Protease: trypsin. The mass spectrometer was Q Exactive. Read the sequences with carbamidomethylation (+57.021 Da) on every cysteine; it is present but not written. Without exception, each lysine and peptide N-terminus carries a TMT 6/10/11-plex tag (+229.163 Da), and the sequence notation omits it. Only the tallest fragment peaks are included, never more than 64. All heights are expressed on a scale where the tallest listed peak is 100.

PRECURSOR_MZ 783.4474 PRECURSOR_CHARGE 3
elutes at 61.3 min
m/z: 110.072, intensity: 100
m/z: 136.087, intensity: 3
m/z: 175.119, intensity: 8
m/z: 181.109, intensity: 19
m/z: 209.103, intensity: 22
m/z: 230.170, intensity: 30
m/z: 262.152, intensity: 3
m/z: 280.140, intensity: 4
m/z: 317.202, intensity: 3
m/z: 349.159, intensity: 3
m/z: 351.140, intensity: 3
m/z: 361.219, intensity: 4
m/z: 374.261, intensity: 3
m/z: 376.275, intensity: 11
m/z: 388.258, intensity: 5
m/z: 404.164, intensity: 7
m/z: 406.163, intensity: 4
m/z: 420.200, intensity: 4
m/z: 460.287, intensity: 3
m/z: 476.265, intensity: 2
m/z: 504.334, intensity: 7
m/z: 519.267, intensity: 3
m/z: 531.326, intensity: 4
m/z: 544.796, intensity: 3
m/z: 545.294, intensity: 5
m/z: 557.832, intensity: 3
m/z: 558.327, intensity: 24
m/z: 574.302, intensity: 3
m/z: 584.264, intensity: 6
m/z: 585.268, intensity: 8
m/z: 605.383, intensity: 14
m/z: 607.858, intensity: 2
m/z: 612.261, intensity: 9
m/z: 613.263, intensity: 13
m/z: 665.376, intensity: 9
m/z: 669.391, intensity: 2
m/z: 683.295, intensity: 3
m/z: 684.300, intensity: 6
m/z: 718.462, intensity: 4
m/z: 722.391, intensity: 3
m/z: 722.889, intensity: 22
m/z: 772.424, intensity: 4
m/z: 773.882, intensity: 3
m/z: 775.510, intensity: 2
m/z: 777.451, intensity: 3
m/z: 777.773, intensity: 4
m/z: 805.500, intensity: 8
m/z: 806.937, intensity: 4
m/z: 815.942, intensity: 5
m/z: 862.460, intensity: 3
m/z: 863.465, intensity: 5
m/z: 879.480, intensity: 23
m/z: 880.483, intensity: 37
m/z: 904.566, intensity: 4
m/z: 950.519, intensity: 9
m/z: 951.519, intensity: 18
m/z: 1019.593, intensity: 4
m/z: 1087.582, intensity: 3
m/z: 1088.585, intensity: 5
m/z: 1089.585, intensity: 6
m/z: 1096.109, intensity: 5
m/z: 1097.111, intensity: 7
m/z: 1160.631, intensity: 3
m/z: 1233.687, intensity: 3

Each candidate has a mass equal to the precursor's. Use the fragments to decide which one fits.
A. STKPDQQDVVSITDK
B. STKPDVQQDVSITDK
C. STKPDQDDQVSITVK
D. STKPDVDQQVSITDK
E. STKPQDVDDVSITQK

E fits best. Matching the b and y ions to the spectrum gives 6 for A, 5 for B, 6 for C, 6 for D and 17 for E.

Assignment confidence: very strong
Peak identities: {"230.170": "tag ion", "317.202": "b1", "376.275": "y1", "388.258": "b3++", "504.334": "y2", "558.327": "b6++", "605.383": "y3", "607.858": "b7++", "665.376": "b8++", "718.462": "y4", "722.889": "b9++", "772.424": "b10++", "775.510": "b3", "777.451": "precursor-H2O+++", "777.773": "precursor-NH3+++", "805.500": "y5", "806.937": "b11-H2O++", "815.942": "b11++", "904.566": "y6", "1019.593": "y7", "1233.687": "y9"}